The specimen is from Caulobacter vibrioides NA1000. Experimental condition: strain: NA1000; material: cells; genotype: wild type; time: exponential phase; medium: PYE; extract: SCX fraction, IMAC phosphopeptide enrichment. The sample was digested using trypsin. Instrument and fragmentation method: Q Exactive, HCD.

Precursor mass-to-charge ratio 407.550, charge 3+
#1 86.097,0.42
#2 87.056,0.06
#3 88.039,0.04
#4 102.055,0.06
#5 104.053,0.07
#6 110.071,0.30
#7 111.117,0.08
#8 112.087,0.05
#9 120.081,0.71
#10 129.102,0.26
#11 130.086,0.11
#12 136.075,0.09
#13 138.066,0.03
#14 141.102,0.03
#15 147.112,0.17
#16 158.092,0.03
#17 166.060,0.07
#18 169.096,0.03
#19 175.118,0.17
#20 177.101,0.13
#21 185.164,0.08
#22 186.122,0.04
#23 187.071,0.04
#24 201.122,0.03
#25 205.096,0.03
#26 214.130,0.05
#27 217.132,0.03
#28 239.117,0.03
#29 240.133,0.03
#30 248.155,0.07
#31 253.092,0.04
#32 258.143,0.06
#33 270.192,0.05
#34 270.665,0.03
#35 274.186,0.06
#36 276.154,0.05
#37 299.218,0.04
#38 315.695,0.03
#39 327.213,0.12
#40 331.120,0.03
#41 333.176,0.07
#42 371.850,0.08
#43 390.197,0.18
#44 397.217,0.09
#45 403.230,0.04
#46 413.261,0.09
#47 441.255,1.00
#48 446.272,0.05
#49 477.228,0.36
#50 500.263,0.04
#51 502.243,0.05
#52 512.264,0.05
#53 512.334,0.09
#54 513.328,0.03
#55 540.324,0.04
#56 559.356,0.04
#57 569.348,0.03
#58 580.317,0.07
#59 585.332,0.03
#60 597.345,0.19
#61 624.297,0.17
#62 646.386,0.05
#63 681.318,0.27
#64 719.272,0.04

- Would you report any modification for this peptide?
  The answer is no.

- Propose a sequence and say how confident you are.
  RGLNVGFSGGEK
Est. probability: 99%

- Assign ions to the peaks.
  86.097: Imm-L/I | 87.056: Imm-N | 102.055: Imm-E | 112.087: Imm-R-NH3 | 120.081: Imm-F | 129.102: y1-H2O | 130.086: y1-NH3 | 147.112: y1 | 177.101: int GF-CO | 187.071: int GE | 205.096: int GF | 214.130: b2 | 239.117: y5++ | 258.143: y2-H2O | 270.665: b5++ | 276.154: y2 | 299.218: a3 | 327.213: b3 | 333.176: y3 | 390.197: y4 | 413.261: a4 | 441.255: b4 | 477.228: y5 | 540.324: b5 | 569.348: a6 | 580.317: b6-NH3 | 597.345: b6 | 624.297: y6 | 681.318: y7

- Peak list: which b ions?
  b2, b3, b4, b5 and b6.